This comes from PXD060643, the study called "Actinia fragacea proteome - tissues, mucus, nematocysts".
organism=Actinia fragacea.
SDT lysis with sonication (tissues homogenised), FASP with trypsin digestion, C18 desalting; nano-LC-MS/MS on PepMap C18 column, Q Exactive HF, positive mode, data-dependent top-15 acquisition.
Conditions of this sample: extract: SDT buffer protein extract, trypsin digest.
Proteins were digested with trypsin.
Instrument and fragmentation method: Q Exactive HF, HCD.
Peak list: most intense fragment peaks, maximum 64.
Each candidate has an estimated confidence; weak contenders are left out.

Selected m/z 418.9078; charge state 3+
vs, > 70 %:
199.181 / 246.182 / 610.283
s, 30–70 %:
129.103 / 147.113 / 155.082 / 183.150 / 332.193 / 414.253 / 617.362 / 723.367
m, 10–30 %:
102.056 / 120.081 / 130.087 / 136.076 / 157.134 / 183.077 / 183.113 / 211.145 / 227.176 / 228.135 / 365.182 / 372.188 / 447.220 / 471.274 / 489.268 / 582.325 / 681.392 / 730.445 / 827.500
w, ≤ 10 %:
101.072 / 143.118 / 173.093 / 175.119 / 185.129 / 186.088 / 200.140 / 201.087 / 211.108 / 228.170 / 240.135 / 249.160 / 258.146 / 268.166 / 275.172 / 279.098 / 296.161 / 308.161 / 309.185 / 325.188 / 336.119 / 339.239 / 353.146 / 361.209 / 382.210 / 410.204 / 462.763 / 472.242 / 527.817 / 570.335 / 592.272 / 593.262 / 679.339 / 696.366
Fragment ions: y1+ +K 147.11 | y2+ +V 246.18 | y3+ +D 361.21 | y4+ +Q 489.27 | y5+ +K 617.36 | y5++ 309.19 | y6+ +I 730.45 | y7+ +P 827.50 | y7++ 414.25 | y8++ +N 471.27 | y9++ +L 527.82 | b2+ +EA 201.09 | y1-H2O+ 129.10 | y1-NH3+ 130.09 | y2-H2O+ 228.17 | y4-NH3+ 472.24 | y8-NH3++ 462.76 | b2-H2O+ 183.08 | b3-H2O+ 296.16 | b4-H2O+ 410.20 | a1+ 102.06 | a2+ 173.09 | int. LNP 325.19 | int. PIK 339.24 | int. KQD 372.19 | int. PIKQD 582.33 | int. PIKQDV 681.39 | imm Q 101.07
Top candidate: EALNPIKQDVK
Estimated confidence: secure, 99%
Mods: none
Elemental formula: C55H95N15O18
Monoisotopic mass: 1253.6980 Da
Error: +2.9 ppm
Share of listed intensity explained: 48%
Measured neutral mass: 1253.702 Da
Residues the ladder does not order: E1-A2